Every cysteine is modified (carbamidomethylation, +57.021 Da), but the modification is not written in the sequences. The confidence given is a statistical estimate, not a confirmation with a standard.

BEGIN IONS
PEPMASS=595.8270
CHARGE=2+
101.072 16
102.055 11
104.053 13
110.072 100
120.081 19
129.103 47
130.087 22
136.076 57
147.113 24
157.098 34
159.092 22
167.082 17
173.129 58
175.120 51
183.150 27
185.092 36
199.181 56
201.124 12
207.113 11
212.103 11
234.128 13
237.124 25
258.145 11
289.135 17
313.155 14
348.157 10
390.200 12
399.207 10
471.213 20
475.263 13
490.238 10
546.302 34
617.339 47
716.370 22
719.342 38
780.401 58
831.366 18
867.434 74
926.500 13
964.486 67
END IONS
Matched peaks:
175.12 → y1
475.26 → y4
546.30 → y5
617.34 → y6
780.40 → y7
867.43 → y8
964.49 → y9
199.18 → a2
348.16 → int PSY
136.08 → Y immonium
Candidate: IIPSYAANVSR
Conf.: 0.99
Also possible: -
Modified residues: none
Chemical formula: C53H87N15O16
Matched intensity: 40%
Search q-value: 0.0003
From protein: 1-phosphatidylinositol 4-kinase (stt4, Q7SCR6)
Taxon: Neurospora crassa
Residues whose order the peaks leave open: N8-S10

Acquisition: Source species: Neurospora crassa. The sample: strain: FGSC 2489; genotype: wild type; medium: Vogel's salts, pre-grown on 2% sucrose; treatment: cellobiose; dose: 0.5%; time: 2 minute. Protease for the digest: trypsin. Instrument | Q Exactive.